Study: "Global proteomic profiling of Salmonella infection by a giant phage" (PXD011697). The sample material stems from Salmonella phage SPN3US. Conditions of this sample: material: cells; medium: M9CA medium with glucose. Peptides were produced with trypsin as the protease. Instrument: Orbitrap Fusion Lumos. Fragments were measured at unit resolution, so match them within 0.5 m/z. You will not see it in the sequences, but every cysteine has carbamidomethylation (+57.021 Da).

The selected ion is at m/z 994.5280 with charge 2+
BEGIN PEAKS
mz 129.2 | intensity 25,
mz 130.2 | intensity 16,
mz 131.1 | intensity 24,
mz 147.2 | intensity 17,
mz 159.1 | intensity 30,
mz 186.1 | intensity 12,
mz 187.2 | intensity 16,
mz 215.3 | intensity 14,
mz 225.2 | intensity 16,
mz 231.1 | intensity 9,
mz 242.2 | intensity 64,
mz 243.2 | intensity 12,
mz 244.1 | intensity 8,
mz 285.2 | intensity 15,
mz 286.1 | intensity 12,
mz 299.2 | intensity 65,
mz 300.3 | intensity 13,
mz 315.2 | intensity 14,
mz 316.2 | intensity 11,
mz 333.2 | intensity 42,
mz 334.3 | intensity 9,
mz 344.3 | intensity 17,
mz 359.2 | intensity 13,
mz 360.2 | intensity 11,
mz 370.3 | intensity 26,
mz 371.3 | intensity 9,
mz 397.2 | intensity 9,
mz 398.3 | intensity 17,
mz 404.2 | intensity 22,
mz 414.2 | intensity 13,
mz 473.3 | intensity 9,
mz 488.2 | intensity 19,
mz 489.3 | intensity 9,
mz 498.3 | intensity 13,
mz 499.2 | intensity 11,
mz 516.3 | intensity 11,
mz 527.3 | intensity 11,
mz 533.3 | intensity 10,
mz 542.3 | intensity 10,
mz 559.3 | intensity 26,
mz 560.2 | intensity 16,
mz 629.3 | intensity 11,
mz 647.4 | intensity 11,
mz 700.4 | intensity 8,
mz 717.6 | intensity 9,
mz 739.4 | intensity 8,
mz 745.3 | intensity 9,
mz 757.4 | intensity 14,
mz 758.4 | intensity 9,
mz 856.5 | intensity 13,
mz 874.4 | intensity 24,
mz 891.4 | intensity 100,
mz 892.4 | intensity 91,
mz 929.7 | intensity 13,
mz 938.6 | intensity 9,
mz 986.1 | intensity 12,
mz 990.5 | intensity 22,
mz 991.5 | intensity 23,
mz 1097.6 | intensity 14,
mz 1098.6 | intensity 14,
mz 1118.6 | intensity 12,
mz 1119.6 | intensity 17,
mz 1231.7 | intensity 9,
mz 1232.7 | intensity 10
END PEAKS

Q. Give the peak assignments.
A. 147.2 = y1, 333.2 = y2, 404.2 = y3, 533.3 = y4, 647.4 = y5, 891.4 = y7, 990.5 = y8, 1118.6 = y9, 1231.7 = y10, 242.2 = b2, 299.2 = b3, 398.3 = b4, 527.3 = b5, 757.4 = b7, 1097.6 = b10, 129.2 = y1-H2O, 315.2 = y2-H2O, 516.3 = y4-NH3, 629.3 = y5-H2O, 874.4 = y7-NH3, 225.2 = b2-NH3, 739.4 = b7-H2O, 370.3 = a4, 159.1 = Imm-W, 758.4 = b7 isotope

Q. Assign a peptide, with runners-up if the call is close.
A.
1) IQGVETELKVPFNEAWK (99%)

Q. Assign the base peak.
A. m/z 891.4: y7, the last 7 residues (PFNEAWK), charge 1+.